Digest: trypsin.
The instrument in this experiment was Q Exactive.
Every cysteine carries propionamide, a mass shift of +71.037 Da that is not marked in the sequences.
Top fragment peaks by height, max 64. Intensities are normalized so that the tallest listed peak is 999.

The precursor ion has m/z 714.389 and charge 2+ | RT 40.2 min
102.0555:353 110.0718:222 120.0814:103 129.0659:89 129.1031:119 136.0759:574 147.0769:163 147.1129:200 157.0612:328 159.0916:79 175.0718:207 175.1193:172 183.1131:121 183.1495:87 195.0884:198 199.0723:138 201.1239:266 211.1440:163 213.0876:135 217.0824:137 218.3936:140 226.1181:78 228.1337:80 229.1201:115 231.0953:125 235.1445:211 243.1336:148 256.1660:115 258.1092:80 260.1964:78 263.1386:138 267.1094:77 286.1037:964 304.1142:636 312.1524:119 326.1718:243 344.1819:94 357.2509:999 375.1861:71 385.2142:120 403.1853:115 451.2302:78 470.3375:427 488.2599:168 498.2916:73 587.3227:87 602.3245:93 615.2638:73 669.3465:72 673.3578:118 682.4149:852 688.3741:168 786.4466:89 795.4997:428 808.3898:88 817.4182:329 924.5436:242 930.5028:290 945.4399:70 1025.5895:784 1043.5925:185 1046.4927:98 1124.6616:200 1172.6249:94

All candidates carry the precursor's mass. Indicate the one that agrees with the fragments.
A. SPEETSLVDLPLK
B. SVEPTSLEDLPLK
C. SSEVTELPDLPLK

C, i.e. SSEVTELPDLPLK.

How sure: 99%
Interpreted peaks: 357.25 is y3; 286.10 is b3-H2O; 682.41 is y6; 1025.59 is y9; 304.11 is b3; 795.50 is y7; 470.34 is y4; 102.06 is imm. E; 157.06 is b2-H2O; 201.12 is VT internal; 326.17 is LPD internal; 924.54 is y8; 175.07 is b2; 1124.66 is y10; 147.11 is y1; 211.14 is LP internal; 147.08 is a2; 243.13 is EL internal; 199.07 is SE-H2O internal; 217.08 is SE internal; 213.09 is PD internal; 183.11 is VT-H2O internal; 129.10 is y1-H2O; 403.19 is b4; 229.12 is EV internal; 344.18 is TEL internal; 183.15 is LP-CO internal; 260.20 is y2; 615.26 is b6-H2O; 375.19 is a4